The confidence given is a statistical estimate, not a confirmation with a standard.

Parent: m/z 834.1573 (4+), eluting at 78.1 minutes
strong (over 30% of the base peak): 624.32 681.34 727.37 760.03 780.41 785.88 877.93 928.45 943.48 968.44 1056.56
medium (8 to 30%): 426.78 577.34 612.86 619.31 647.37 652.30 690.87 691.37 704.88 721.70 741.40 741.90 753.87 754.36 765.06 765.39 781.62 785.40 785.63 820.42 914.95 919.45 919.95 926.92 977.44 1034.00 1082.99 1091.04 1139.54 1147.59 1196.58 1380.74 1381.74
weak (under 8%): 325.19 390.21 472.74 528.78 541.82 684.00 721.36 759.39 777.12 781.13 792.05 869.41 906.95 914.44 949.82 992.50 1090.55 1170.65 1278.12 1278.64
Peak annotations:
y3: 390.21
y5: 624.32
y6: 681.34
y7: 780.41
y8: 943.48
y9: 1056.56
y9++: 528.78
y12: 1380.74
y12++: 690.87
y13++: 741.40
y16++: 914.44
b2++: 426.78
b4++: 541.82
b5++: 577.34
b6++: 612.86
b8++: 753.87
b10++: 869.41
b11++: 926.92
b12++: 977.44
b14++: 1082.99
b15++: 1139.54
b7-H3PO4++: 647.37
b8-H3PO4++: 704.88
b10-H3PO4++: 820.42
b11-H3PO4++: 877.93
b12-H3PO4++: 928.45
b12-H2O++: 968.44
b14-H3PO4++: 1034.00
b15-H3PO4++: 1090.55
internal-PNI: 325.19
y12++ M+1: 691.37
y13++ M+1: 741.90
y16++ M+1: 914.95
b15-H3PO4++ M+1: 1091.04
y12 M+1: 1381.74
Putative peptide: [TMTpro]-K[TMTpro]DETAAS[Phospho]DC[Carbamidomethyl]ADTPNILYVGPHQSR
Confidence: confident
Modifications: a TMTpro tag on the N-terminus, a TMTpro tag on K1, phosphorylation on S7 and carbamidomethylation on C9
Calculated monoisotopic mass: 3332.5994 Da
Error: +0.2 ppm
Matched intensity: 67%
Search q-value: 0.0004
Stretches of unproven order: K1-D2, E3-T4, S7-D8, C9-A10, P13-N14, P20-H21, Q22-R24

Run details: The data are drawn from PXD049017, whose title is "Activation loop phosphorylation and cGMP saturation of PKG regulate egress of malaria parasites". Sampled organism(s): Plasmodium falciparum 3D7. Sample details: strain: 3D7; material: schizonts; treatment: compound 2 for 2 h then washout for 15 min; extract: phosphopeptides (SMOAC TiO2 and Fe-NTA), high pH reversed-phase fraction; tmt mix: PKG-GFP control, pkg T695A and pkg T695E lines (rapamycin treated), 3 biological x 2 technical replicates; fraction: 4. Cleavage enzyme: trypsin. Setup: Orbitrap Eclipse, CID.